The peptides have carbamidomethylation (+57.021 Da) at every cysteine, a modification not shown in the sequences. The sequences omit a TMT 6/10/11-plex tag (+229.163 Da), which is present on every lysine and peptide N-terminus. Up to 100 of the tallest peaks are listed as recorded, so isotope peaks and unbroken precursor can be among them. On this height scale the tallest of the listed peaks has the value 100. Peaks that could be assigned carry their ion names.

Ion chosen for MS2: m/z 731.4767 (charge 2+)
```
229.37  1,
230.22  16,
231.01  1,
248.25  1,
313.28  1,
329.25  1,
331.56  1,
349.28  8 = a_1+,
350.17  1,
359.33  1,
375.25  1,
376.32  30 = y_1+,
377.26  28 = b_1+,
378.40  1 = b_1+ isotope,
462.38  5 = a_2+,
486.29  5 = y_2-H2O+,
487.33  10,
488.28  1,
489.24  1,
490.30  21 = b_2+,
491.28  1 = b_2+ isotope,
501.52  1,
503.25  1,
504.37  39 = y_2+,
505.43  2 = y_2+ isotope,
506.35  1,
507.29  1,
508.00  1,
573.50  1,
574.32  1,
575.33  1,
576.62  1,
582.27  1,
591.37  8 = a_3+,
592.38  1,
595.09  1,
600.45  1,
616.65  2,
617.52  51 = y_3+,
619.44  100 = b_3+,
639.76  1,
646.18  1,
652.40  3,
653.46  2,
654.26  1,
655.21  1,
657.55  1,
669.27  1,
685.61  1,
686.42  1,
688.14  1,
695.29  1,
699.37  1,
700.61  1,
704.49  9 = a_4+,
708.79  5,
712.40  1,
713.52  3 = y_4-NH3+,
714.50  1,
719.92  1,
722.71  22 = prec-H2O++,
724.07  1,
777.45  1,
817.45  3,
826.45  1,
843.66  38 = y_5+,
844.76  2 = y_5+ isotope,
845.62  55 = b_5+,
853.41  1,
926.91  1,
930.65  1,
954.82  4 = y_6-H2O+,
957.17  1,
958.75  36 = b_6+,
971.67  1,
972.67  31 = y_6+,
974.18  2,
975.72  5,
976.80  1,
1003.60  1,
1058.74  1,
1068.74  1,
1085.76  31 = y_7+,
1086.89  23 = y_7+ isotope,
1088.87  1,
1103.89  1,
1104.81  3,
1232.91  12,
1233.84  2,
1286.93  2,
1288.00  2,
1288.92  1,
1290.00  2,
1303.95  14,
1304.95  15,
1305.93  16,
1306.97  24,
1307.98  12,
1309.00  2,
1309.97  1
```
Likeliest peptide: FLEILLQK
Reliability: 0.99
Elemental formula: C65[13C]8H122N12[15N]2O16 | Calculated mass: 1460.9372 Da | Precursor error: +1.1 ppm | Matched intensity: 74% | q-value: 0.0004 | Precursor neutral mass: 1460.939 Da

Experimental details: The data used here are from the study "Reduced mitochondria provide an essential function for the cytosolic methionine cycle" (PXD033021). Derived from Paratrimastix pyriformis. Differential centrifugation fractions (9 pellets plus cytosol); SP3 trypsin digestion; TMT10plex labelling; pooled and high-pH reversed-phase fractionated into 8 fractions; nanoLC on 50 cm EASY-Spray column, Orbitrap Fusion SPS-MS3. Sample conditions: material: cells; tmt channels: differential centrifugation subcellular fractions (LOPIT). The peptides result from digestion with trypsin. Tandem mass spectra were obtained on Orbitrap Fusion by means of CID fragmentation. MS2 resolution: low (0.5 m/z tolerance).